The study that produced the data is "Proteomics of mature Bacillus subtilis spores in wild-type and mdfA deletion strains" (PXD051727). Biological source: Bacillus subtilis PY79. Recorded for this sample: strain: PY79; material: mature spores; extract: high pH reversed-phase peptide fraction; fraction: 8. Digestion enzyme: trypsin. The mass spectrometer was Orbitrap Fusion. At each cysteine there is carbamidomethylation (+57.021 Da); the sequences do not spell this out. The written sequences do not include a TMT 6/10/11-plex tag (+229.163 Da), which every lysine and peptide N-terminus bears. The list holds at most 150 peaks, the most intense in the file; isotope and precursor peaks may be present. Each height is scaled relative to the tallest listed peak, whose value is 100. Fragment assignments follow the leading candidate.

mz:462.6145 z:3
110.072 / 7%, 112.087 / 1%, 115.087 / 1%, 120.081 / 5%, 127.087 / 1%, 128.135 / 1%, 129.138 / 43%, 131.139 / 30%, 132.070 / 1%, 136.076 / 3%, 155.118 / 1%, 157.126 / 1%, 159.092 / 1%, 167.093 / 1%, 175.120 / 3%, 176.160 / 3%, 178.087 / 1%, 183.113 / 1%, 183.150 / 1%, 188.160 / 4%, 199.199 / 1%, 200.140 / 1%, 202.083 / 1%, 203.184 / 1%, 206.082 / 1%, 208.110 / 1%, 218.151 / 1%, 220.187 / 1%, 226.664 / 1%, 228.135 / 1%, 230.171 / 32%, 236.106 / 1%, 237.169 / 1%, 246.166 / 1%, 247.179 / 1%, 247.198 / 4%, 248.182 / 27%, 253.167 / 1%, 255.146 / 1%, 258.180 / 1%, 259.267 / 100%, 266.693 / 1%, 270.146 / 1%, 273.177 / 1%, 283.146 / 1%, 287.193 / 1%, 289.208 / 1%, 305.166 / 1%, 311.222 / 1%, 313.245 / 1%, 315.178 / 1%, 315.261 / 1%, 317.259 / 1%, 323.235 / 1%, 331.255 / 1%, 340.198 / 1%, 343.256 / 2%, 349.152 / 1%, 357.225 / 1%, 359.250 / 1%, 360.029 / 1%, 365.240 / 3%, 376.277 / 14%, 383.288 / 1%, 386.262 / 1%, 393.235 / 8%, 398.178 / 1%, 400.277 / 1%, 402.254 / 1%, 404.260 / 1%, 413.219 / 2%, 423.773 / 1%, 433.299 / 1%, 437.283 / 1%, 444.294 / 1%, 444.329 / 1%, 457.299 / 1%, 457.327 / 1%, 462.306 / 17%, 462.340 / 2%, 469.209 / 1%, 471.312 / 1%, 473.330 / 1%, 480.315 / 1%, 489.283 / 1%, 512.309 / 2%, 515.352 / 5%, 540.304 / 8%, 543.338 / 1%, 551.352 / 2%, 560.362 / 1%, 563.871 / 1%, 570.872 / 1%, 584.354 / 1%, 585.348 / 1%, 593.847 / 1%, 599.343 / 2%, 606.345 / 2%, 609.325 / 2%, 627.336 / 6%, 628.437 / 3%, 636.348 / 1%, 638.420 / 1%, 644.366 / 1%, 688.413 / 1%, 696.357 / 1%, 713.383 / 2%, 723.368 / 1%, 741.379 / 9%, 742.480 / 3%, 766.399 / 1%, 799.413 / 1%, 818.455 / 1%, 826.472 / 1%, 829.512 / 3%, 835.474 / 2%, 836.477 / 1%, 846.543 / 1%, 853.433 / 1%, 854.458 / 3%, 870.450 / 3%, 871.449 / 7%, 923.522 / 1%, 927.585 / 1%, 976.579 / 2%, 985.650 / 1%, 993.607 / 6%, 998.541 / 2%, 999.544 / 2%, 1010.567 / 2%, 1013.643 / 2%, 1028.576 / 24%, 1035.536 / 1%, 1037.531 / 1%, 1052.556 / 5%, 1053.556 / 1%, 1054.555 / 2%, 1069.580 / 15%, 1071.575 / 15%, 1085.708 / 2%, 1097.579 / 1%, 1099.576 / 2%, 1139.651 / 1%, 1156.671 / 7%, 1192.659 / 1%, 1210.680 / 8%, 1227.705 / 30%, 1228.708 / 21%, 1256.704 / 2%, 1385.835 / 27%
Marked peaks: 129.138 (tag reporter), 230.171 (cleaved tag), 131.139 (tag reporter), 1385.835 (precursor), 376.277 (y1), 741.379 (b4), 393.235 (b1), 540.304 (b2), 993.607 (y6), 627.336 (b3), 120.081 (immonium F), 515.352 (y2-NH3), 365.240 (a1), 742.480 (y4-NH3), 136.076 (immonium Y), 854.458 (b5), 829.512 (y5-NH3), 628.437 (y3-NH3), 976.579 (y6-NH3), 609.325 (b3-H2O), 713.383 (a4), 512.309 (a2), 1010.567 (b6), 599.343 (a3), 723.368 (b4-H2O), 128.135 (tag reporter), 423.773 (y5 2+), 112.087 (immonium R-NH3), 323.235 (y3 2+), 359.250 (y1-NH3), 826.472 (a5), 266.693 (y2 2+), 846.543 (y5), 258.180 (y2-NH3 2+)
Match: YFSNLRK, probability 99%
Molecular formula: C59[13C]8H106N14[15N]2O15; Precursor mass error: -1.1 ppm; Intensity explained: 37%; Backbone bonds with an ion: 6 of 6; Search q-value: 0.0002; Order not fixed by the main ion series: none